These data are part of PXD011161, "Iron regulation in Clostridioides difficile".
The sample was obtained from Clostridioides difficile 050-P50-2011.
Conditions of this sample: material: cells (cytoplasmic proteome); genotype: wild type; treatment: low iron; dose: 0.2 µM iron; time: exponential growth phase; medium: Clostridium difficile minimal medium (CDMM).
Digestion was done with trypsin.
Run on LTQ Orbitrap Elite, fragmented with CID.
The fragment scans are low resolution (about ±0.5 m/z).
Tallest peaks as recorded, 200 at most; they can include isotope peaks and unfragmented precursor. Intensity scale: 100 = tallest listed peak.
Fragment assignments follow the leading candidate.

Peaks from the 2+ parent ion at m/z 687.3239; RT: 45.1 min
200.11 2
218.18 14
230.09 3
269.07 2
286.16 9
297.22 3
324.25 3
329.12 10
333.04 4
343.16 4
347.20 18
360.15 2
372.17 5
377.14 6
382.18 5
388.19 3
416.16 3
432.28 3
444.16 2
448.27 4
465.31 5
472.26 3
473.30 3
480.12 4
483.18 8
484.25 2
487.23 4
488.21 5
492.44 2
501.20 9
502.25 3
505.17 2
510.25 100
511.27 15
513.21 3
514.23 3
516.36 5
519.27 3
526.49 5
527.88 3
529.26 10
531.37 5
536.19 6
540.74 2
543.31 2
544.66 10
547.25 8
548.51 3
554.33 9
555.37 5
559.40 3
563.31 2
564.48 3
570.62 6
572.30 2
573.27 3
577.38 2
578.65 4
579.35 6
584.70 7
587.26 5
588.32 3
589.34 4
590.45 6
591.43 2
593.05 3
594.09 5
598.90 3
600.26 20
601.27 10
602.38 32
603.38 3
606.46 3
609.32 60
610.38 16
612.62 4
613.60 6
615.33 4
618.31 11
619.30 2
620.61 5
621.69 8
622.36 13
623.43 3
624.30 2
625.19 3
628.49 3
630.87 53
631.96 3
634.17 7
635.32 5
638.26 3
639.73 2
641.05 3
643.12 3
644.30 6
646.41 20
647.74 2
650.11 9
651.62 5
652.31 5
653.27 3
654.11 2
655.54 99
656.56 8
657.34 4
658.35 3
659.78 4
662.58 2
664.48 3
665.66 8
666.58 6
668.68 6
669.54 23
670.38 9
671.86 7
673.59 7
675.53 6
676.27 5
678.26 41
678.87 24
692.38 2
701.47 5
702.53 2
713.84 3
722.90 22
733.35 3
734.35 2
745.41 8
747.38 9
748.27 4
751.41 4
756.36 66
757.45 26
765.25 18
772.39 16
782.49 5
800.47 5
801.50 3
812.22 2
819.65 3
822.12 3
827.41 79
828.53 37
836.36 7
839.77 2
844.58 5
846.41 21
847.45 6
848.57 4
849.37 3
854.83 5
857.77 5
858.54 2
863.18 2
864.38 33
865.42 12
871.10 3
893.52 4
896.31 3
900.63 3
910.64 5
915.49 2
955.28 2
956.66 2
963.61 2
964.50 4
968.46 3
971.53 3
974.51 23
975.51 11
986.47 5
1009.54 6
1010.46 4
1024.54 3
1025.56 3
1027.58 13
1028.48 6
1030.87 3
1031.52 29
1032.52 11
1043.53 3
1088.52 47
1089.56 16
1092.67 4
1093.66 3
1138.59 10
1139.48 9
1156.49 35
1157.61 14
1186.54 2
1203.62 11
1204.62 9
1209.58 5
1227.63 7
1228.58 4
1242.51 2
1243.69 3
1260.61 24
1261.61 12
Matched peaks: 218.18 (y2) | 347.20 (y3) | 510.25 (y4) | 609.32 (y5) | 756.36 (y6) | 827.41 (y7) | 974.51 (y8) | 1031.52 (y9) | 1088.52 (y10) | 544.66 (y10++) | 1203.62 (y11) | 602.38 (y11++) | 1260.61 (y12) | 630.87 (y12++) | 286.16 (b3) | 343.16 (b4) | 547.25 (b6) | 618.31 (b7) | 765.25 (b8) | 864.38 (b9) | 1027.58 (b10) | 1156.49 (b11) | 1242.51 (y12-H2O) | 382.18 (b5-H2O) | 529.26 (b6-H2O) | 600.26 (b7-H2O) | 747.38 (b8-H2O) | 846.41 (b9-H2O) | 372.17 (a5) | 678.26 (precursor-H2O++) | 511.27 (y4 isotope) | 601.27 (b7-H2O isotope) | 610.38 (y5 isotope) | 619.30 (b7 isotope) | 748.27 (b8-H2O isotope) | 757.45 (y6 isotope) | 828.53 (y7 isotope) | 847.45 (b9-H2O isotope) | 865.42 (b9 isotope) | 975.51 (y8 isotope) | 1028.48 (b10 isotope) | 1032.52 (y9 isotope) | 1089.56 (y10 isotope) | 1157.61 (b11 isotope) | 1204.62 (y11 isotope) | 1261.61 (y12 isotope)
Candidate: IGDGGM(ox)AFVYEAK
Conf.: high, 99%
Modifications: oxidation on M6; Elemental formula: C61H92N14O20S; Error: -0.0 ppm; Intensity explained: 55%; Backbone bonds with an ion: 11 of 12; Precursor neutral mass: 1372.633 Da; Order not fixed by the main ion series: A12-K13